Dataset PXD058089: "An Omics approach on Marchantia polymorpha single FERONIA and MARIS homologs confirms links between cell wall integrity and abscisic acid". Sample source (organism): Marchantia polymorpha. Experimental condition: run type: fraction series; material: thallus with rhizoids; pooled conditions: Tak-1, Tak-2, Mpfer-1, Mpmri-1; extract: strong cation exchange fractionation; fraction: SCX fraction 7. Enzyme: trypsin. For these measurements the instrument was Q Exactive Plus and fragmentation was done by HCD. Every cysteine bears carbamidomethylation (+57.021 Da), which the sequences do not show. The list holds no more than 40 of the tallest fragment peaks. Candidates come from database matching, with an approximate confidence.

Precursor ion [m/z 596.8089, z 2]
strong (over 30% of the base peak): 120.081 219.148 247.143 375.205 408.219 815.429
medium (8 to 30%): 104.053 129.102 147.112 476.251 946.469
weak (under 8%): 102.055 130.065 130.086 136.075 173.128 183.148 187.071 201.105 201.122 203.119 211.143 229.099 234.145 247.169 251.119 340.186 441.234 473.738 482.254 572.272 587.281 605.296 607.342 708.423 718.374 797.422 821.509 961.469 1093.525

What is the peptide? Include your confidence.
VFMPLETPMK [near certain]

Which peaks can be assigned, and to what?
147.112,y1 +K
375.205,y3 +PM
476.251,y4 +T
605.296,y5 +E
718.374,y6 +L
815.429,y7 +P
408.219,y7^2
946.469,y8 +M
473.738,y8^2
247.143,b2 +VF
129.102,y1-H2O
130.086,y1-NH3
587.281,y5-H2O
797.422,y7-H2O
219.148,a2
183.148,internal PL-CO
201.105,internal MP-CO
211.143,internal PL
229.099,internal MP
340.186,internal PLE
441.234,internal PLET
102.055,imm(E)
104.053,imm(M)
120.081,imm(F)

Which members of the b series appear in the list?
b2.

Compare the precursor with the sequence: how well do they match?
The theoretical m/z is 596.8089, which gives an error of 0.0 ppm.